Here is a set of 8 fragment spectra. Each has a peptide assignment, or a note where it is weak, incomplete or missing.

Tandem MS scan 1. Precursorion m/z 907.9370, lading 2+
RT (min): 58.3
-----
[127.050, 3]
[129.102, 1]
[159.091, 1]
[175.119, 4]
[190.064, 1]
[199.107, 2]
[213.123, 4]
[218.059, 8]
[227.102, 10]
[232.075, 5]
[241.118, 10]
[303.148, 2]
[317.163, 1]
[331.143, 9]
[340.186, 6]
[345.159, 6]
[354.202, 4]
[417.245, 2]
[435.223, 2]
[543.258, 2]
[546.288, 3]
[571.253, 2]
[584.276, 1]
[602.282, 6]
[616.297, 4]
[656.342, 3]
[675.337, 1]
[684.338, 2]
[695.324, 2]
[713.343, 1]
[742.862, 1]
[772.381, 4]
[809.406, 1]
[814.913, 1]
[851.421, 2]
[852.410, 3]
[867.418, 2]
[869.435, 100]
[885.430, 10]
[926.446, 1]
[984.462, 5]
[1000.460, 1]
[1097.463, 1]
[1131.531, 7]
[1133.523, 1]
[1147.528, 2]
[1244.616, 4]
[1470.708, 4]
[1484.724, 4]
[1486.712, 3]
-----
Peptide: C(+57.02)GLPE(+14.02)IFDPPEELER
Probability: 85%
Formula: C80H123N19O27S
Monoisotopic mass: 1813.8557 Da
Bonds covered: 10 of 14
Residues whose order the peaks leave open: C1-G2, P4-E5, P10-E11, L13-E14
Labelled peaks: 175.119 [y1], 417.245 [y3], 546.288 [y4], 772.381 [y6], 869.435 [y7], 435.223 [y7++], 984.462 [y8], 1131.531 [y9], 1244.616 [y10], 1484.724 [y12], 742.862 [y12++], 218.059 [b2], 331.143 [b3], 571.253 [b5], 684.338 [b6], 851.421 [y7-H2O], 852.410 [y7-NH3], 190.064 [a2], 303.148 [a3], 543.258 [a5], 656.342 [a6], 199.107 [internal PE-CO], 213.123 [internal PE(+14.02)-CO], 227.102 [internal PE], 241.118 [internal PE(+14.02)], 354.202 [internal LPE(+14.02)], 616.297 [internal PE(+14.02)IFD], 695.324 [internal PPEELE]

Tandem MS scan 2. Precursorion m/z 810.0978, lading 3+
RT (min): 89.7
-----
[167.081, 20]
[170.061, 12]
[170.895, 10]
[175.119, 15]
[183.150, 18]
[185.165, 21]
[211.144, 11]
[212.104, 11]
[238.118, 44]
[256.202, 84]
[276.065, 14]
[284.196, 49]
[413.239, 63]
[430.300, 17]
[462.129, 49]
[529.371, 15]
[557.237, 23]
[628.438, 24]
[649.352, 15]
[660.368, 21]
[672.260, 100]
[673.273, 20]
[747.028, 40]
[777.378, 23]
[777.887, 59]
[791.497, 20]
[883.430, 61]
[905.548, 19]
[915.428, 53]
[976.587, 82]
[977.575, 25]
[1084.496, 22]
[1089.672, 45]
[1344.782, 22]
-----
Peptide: (+57.02)-LLEPIC(+57.02)DADPSALANYVVALVK
Probability: 40%
Labelled peaks: 430.300 [y4], 529.371 [y5], 628.438 [y6], 791.497 [y7], 905.548 [y8], 976.587 [y9], 1089.672 [y10], 1344.782 [y13], 284.196 [b2], 413.239 [b3], 1084.496 [b9], 256.202 [a2], 183.150 [internal PI-CO], 211.144 [internal PI], 276.065 [internal C(+57.02)D], 462.129 [internal C(+57.02)DAD], 557.237 [internal PIC(+57.02)DA], 672.260 [internal PIC(+57.02)DAD]

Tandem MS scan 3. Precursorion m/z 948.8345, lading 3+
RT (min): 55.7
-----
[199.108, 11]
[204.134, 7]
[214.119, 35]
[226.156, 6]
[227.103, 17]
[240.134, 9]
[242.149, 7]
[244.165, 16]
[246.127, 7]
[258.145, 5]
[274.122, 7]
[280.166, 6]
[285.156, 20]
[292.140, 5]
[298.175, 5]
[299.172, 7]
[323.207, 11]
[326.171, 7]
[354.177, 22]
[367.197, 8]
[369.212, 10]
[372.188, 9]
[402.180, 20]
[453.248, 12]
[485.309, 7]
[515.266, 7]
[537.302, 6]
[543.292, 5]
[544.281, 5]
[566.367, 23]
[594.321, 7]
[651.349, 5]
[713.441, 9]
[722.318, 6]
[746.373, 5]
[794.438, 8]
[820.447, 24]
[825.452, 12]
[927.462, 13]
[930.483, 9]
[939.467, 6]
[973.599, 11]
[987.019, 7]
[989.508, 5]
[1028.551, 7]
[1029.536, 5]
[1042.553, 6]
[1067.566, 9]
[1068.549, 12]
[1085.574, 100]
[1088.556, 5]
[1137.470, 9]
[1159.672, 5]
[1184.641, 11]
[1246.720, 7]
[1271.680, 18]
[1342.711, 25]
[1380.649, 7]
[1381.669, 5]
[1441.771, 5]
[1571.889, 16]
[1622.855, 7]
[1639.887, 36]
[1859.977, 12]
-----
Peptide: NVASVC(+57.02)LQIGYPTVASVPH(+57.02)SIINGYK
Probability: 70%
Labelled peaks: 367.197 [y3], 594.321 [y5], 794.438 [y7], 1085.574 [y9], 543.292 [y9++], 1184.641 [y10], 1271.680 [y11], 1342.711 [y12], 1441.771 [y13], 1639.887 [y15], 820.447 [y15++], 1859.977 [y17], 930.483 [y17++], 987.019 [y18++], 214.119 [b2], 285.156 [b3], 372.188 [b4], 1042.553 [b10], 1067.566 [y9-H2O], 1068.549 [y9-NH3], 1622.855 [y15-NH3], 354.177 [b4-H2O], 453.248 [b5-H2O], 199.108 [internal PT], 240.134 [internal VAS-H2O], 242.149 [internal LQ], 246.127 [internal C(+57.02)L-CO], 258.145 [internal VAS], 274.122 [internal C(+57.02)L], 280.166 [internal PTV-H2O], 292.140 [internal PH(+57.02)], 298.175 [internal PTV], 299.172 [internal QIG], 369.212 [internal PTVA], 402.180 [internal C(+57.02)LQ], 515.266 [internal C(+57.02)LQI]

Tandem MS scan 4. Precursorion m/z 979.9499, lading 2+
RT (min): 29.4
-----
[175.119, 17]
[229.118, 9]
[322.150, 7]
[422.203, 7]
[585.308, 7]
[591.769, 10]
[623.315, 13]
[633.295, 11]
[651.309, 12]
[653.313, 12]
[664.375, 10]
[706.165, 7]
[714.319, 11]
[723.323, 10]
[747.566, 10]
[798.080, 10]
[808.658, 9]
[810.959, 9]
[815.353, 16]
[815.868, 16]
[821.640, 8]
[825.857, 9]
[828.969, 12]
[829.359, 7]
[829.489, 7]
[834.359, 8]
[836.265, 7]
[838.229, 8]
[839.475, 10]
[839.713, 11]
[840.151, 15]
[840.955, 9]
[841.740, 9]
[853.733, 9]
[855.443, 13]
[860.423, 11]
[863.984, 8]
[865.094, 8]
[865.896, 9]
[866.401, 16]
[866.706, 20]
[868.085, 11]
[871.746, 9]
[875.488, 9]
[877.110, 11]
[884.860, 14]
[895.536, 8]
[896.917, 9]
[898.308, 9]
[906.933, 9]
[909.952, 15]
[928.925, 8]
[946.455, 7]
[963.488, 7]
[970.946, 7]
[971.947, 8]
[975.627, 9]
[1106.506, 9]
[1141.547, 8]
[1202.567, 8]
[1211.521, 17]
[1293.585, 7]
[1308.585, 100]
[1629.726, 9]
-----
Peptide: VETPSHPGGVSEEFW(+15.99)ER
Probability: 35%
Labelled peaks: 175.119 [y1], 653.313 [y4], 1211.521 [y10], 1308.585 [y11], 723.323 [y12++], 1629.726 [y14], 865.896 [y15++], 229.118 [b2], 651.309 [b6], 714.319 [y12-H2O++], 633.295 [b6-H2O], 623.315 [a6], 970.946 [prec-H2O++], 322.150 [internal PSH], 866.401 [y15++ iso1]

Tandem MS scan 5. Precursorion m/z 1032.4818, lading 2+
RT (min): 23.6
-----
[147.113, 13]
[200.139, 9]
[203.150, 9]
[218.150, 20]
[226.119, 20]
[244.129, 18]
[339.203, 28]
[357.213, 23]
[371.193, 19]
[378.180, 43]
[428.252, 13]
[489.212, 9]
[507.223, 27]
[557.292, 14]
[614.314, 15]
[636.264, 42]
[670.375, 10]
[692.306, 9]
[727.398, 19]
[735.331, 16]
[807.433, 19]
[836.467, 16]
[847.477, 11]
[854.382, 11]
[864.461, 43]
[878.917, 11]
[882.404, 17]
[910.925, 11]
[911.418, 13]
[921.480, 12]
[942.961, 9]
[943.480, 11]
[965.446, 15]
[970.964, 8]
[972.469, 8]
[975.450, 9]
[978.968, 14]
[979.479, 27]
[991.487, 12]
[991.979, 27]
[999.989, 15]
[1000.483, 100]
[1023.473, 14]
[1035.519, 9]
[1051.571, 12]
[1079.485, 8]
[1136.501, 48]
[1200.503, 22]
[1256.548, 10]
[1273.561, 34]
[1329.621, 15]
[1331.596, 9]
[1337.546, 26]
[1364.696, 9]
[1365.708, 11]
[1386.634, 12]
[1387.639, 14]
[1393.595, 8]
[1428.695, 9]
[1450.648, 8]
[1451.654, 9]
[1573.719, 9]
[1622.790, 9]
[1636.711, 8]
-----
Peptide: DKLAE(+57.02)LHGNM(+15.99)FVEEC(+57.02)AK
Probability: 90%
Formula: C87H138N24O30S2
Monoisotopic mass: 2062.9452 Da
Bonds covered: 15 of 16
Residues whose order the peaks leave open: D1-K2
Labelled peaks: 147.113 [y1], 218.150 [y2], 378.180 [y3], 507.223 [y4], 636.264 [y5], 735.331 [y6], 882.404 [y7], 1200.503 [y10], 1450.648 [y12], 1636.711 [y13], 854.382 [y14++], 910.925 [y15++], 244.129 [b2], 357.213 [b3], 428.252 [b4], 614.314 [b5], 727.398 [b6], 864.461 [b7], 921.480 [b8], 1035.519 [b9], 1329.621 [b11], 1428.695 [b12], 200.139 [y2-H2O], 489.212 [y4-H2O], 965.446 [y8-CH4SO], 1079.485 [y9-CH4SO], 1136.501 [y10-CH4SO], 1273.561 [y11-CH4SO], 878.917 [y15-CH4SO++], 226.119 [b2-H2O], 339.203 [b3-H2O], 1364.696 [b12-CH4SO], 1622.790 [b14-CH4SO], 836.467 [a7], 1000.483 [prec-CH4SO++], 1023.473 [prec-H2O++], 371.193 [internal LAE(+57.02)], 1365.708 [b12-CH4SO iso1], 1451.654 [y12 iso1]

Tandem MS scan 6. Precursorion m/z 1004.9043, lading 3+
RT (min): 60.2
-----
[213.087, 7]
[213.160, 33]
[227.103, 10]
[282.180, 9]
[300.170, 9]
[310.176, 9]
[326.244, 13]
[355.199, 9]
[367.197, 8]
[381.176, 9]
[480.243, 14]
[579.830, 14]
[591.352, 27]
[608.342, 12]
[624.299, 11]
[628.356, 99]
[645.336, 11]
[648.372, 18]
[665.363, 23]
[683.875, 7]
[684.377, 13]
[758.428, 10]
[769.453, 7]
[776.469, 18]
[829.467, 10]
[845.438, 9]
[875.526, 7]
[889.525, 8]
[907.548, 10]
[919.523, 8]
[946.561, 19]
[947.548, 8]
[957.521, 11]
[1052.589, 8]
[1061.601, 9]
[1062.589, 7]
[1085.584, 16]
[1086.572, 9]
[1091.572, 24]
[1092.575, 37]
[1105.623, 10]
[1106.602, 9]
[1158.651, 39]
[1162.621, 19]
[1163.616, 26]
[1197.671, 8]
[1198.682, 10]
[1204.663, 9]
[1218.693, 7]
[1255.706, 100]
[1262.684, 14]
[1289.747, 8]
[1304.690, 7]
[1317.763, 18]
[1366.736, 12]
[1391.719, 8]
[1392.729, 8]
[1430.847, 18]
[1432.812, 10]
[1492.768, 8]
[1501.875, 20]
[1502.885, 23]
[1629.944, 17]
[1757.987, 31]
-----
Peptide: VLLFSLPHPEALLAQQPPDAVK(+57.02)PAIYK
Probability: 65%
Other contenders: VLLFSLPHPEALLAQQPPDAVKPAIYK(+57.02) (prob. 5%)
Labelled peaks (first sequence): 310.176 [y2], 591.352 [y5], 776.469 [y6], 875.526 [y7], 946.561 [y8], 1061.601 [y9], 1158.651 [y10], 579.830 [y10++], 1255.706 [y11], 628.356 [y11++], 213.160 [b2], 326.244 [b3], 907.548 [b8], 1204.663 [b11], 1317.763 [b12], 1430.847 [b13], 1501.875 [b14], 1629.944 [b15], 1757.987 [b16], 1366.736 [y12-NH3], 683.875 [y12-NH3++], 889.525 [b8-H2O], 919.523 [b17-NH3++], 213.087 [internal PD], 227.103 [internal PE], 282.180 [internal PAI], 381.176 [internal PPDA], 480.243 [internal PPDAV], 645.336 [internal PHPEAL], 665.363 [internal PPDAVK(+57.02)], 1502.885 [b14 iso1]

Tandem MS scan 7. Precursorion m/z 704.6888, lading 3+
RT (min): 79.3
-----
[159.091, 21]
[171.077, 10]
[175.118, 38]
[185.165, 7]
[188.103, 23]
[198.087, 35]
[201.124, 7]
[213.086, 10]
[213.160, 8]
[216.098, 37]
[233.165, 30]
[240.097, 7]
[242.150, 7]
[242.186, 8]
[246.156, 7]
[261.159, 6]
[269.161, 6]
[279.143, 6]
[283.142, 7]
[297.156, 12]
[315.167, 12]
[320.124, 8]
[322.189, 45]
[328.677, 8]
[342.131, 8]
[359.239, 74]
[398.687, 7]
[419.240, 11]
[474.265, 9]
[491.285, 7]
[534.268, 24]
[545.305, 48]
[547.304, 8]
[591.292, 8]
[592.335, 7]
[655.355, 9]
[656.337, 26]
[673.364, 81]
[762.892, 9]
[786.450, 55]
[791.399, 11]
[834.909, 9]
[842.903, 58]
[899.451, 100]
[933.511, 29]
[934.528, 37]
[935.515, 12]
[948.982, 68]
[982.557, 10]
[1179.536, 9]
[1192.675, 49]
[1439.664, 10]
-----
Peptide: NTVLC(+57.02)NVVEQFLQADLAR plus a sodium ion in place of a proton (+21.982 Da), site not determined
Probability: 90%
Labelled peaks: 175.118 [y1], 246.156 [y2], 359.239 [y3], 474.265 [y4], 545.305 [y5], 673.364 [y6], 786.450 [y7], 933.511 [y8], 656.337 [y11++], 762.892 [y13++], 842.903 [y14++], 899.451 [y15++], 948.982 [y16++], 216.098 [b2], 315.167 [b3], 1179.536 [b10], 655.355 [y6-H2O], 198.087 [b2-H2O], 297.156 [b3-H2O], 188.103 [a2], 185.165 [internal VL-CO], 201.124 [internal TV], 213.160 [internal VL], 233.165 [internal FL-CO], 242.150 [internal LQ], 261.159 [internal FL]

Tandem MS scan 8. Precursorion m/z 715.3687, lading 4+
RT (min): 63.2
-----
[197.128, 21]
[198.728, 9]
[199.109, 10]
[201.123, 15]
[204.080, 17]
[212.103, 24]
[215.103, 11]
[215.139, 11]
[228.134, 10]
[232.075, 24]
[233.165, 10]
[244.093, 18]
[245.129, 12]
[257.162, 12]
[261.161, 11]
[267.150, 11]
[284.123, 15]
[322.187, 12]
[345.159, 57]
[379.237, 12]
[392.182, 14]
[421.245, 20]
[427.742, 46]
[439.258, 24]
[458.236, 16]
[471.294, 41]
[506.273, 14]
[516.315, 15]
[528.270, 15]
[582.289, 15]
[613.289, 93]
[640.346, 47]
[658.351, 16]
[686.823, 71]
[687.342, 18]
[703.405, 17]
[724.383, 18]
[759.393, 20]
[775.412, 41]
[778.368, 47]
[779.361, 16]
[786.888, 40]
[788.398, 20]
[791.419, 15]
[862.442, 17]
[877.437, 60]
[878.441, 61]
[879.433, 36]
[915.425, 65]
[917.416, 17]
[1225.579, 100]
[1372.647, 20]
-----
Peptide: C(+57.02)AILTVLTAQDVSIFPNVHSDDSQVK with an M+1 precursor
Probability: 90%
Formula: C124H201N33O42S
Monoisotopic mass: 2856.4328 Da
Bonds covered: 9 of 25
Residues whose order the peaks leave open: C1-A2, T5-V6, L7-V12, S13-I14, P16-V18, S20-K26
Labelled peaks: 778.368 [y7], 915.425 [y8], 1225.579 [y11], 613.289 [y11++], 1372.647 [y12], 686.823 [y12++], 786.888 [y14++], 232.075 [b2], 345.159 [b3], 458.236 [b4], 658.351 [b6], 640.346 [b6-H2O], 204.080 [a2], 197.128 [internal LT-H2O], 201.123 [internal TV], 212.103 [internal PN], 215.103 [internal DV], 215.139 [internal LT], 228.134 [internal QV], 233.165 [internal IF-CO], 244.093 [internal QD], 245.129 [internal FP], 261.161 [internal IF]

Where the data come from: The sample derives from Homo sapiens. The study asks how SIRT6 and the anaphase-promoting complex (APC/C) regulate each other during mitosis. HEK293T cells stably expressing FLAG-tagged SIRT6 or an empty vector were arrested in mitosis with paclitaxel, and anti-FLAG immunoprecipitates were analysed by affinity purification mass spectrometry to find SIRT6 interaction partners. Experimental condition: strain: HEK293T; material: cells; treatment: paclitaxel (mitotic arrest); time: mitosis; medium: DMEM with 10% fetal bovine serum; extract: anti-FLAG immunoprecipitation, in-gel digest. The enzyme used for digestion was trypsin. Instrument and fragmentation method: Q Exactive HF, HCD.